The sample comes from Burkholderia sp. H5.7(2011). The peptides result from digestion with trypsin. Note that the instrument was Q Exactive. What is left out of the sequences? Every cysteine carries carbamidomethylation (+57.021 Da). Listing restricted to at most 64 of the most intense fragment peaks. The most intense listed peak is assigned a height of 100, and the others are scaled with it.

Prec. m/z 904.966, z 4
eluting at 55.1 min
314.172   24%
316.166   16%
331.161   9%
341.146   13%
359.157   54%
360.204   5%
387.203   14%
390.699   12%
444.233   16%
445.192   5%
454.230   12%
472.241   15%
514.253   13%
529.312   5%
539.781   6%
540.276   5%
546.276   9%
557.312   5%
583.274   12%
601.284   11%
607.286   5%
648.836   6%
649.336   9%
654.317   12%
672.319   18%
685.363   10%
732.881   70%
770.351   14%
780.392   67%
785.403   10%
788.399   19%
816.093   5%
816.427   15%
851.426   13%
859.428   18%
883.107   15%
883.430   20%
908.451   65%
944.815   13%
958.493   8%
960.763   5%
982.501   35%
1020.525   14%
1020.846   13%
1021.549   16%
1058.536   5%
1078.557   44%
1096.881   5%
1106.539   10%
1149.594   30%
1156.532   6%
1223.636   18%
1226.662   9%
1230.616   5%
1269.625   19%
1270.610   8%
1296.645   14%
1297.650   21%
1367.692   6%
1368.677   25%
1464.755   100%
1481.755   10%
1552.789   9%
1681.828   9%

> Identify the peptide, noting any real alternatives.
SAAEIEALAESVPHTDGVYLVPAFAGLGAPHWNAR - 99%

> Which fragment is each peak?
314.172 [internal AEI], 316.166 [internal PAF], 331.161 [a4], 341.146 [b4-H2O], 359.157 [b4], 360.204 [y3], 387.203 [internal PAFA], 390.699 [y6++], 454.230 [b5-H2O], 472.241 [b5], 539.781 [y10++], 546.276 [y4], 557.312 [internal PAFAGL], 583.274 [b6-H2O], 601.284 [b6], 607.286 [internal PHTDGV], 648.836 [y12++], 654.317 [b7-H2O], 672.319 [b7], 732.881 [y14++], 780.392 [y6], 785.403 [b8], 816.093 [y23+++], 816.427 [y23+++ isotope], 851.426 [y7], 908.451 [y8], 944.815 [y27+++], 982.501 [y28+++], 1078.557 [y10], 1149.594 [y11], 1223.636 [y23++], 1367.692 [y13], 1464.755 [y14]

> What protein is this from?
Glycerol kinase (glpK, A0ABD6Q9M5, Burkholderia ubonensis), residues 324 to 358.

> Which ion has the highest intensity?
The annotation at m/z 1464.755 is y14, which stands for the last 14 residues (PAFAGLGAPHWNAR), charge 1+.

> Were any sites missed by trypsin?
There are none.